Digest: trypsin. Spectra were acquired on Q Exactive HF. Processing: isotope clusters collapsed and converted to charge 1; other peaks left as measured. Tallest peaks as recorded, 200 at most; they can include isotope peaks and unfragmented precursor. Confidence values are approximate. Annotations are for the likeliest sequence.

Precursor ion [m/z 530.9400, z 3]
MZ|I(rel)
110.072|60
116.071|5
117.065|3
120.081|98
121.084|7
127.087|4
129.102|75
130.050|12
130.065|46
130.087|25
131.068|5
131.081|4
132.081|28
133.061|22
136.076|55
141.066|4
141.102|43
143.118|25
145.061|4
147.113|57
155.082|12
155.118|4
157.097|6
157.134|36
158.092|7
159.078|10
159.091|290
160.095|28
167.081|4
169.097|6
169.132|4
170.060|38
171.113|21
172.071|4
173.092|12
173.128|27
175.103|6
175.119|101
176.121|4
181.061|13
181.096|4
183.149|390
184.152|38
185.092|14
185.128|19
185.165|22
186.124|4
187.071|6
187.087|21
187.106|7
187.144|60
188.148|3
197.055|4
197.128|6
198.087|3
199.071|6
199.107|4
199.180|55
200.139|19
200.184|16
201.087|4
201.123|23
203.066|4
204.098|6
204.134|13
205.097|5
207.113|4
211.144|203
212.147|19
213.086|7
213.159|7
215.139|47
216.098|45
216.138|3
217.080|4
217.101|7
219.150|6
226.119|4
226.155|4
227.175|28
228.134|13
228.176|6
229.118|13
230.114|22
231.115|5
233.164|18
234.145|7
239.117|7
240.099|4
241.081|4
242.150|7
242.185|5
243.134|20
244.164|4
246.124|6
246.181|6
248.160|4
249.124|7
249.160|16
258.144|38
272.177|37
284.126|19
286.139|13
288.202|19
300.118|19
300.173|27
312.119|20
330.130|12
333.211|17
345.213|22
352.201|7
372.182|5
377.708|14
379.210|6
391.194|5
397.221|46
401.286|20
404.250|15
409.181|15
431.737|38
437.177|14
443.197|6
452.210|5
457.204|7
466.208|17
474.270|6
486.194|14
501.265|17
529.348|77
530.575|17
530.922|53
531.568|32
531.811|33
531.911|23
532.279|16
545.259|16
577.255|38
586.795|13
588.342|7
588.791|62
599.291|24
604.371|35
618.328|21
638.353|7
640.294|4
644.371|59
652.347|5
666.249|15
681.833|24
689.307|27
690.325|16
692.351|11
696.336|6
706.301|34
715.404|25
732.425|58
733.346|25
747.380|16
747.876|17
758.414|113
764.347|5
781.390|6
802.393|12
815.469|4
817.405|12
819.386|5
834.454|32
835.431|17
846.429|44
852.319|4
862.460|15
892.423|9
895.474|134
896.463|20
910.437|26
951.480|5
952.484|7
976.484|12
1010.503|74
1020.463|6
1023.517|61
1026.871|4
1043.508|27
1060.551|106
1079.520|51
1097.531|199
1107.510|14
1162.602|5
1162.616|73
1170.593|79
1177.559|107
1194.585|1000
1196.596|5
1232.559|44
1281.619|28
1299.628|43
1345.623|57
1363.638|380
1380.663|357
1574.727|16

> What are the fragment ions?
175.119	y1
288.202	y2
401.286	y3
644.371	y5
758.414	y6
895.474	y7
1010.503	y8
1097.531	y9
1194.585	y10
1380.663	y11
747.380	y12++
211.144	b2
397.221	b3
696.336	b6
158.092	y1-NH3
1079.520	y9-H2O
1177.559	y10-NH3
588.791	y10-H2O++
1363.638	y11-NH3
681.833	y11-H2O++
379.210	b3-H2O
183.149	a2
157.097	int(PS-CO)
167.081	int(PS-H2O)
185.092	int(PS)
199.180	int(LL-CO)
203.066	int(SD)
227.175	int(LL)
242.150	int(QL)
272.177	int(LW-CO)
300.118	int(PSD)
300.173	int(LW)
437.177	int(PSDH)
486.194	int(WPSD)
666.249	int(PSDHND)
110.072	imm H
159.091	imm W
160.095	imm W isotope
176.121	y1 isotope
184.152	a2 isotope
200.184	int(LL-CO) isotope
212.147	b2 isotope
228.176	int(LL) isotope
747.876	y12++ isotope

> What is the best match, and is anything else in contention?
PLWPSDHNDQLLR
Confidence: 0.99